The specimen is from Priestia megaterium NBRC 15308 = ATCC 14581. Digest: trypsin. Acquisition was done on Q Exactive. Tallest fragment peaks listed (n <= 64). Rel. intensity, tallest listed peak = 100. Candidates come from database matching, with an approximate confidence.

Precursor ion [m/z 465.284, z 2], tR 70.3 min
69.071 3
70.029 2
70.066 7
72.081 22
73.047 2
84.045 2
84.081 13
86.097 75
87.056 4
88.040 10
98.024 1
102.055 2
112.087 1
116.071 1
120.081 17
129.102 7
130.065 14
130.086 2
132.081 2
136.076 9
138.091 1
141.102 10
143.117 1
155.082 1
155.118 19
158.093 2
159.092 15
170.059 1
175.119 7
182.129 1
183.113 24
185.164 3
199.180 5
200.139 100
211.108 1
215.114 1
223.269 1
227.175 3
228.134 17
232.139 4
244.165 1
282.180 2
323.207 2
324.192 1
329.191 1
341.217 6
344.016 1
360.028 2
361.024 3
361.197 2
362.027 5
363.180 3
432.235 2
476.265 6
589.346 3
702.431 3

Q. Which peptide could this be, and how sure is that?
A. {"NILIIMGR": 0.99}

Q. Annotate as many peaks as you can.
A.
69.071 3 ?
70.029 2 ?
70.066 7 ?
72.081 22 ?
73.047 2 ?
84.045 2 ?
84.081 13 ?
86.097 75 Imm-L/I
87.056 4 a1
88.040 10 ?
98.024 1 ?
102.055 2 ?
112.087 1 Imm-R-NH3
116.071 1 ?
120.081 17 ?
129.102 7 ?
130.065 14 ?
130.086 2 ?
132.081 2 ?
136.076 9 ?
138.091 1 ?
141.102 10 ?
143.117 1 ?
155.082 1 ?
155.118 19 ?
158.093 2 y1-NH3
159.092 15 ?
170.059 1 ?
175.119 7 y1
182.129 1 ?
183.113 24 ?
185.164 3 ?
199.180 5 int IL-CO
200.139 100 a2
211.108 1 b2-NH3
215.114 1 y2-NH3
223.269 1 ?
227.175 3 int IL
228.134 17 b2
232.139 4 y2
244.165 1 ?
282.180 2 ?
323.207 2 b3-H2O
324.192 1 b3-NH3
329.191 1 ?
341.217 6 b3
344.016 1 ?
360.028 2 ?
361.024 3 ?
361.197 2 ?
362.027 5 ?
363.180 3 y3
432.235 2 ?
476.265 6 y4
589.346 3 y5
702.431 3 y6

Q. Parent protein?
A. Glycosyl transferases group 1 family protein (BG04_3424, A0A0B6ANI9), residues 7 to 14.

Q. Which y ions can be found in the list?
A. y1, y2, y3, y4, y5 and y6.

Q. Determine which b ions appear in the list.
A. b2 and b3.

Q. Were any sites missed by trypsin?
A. No missed cleavages.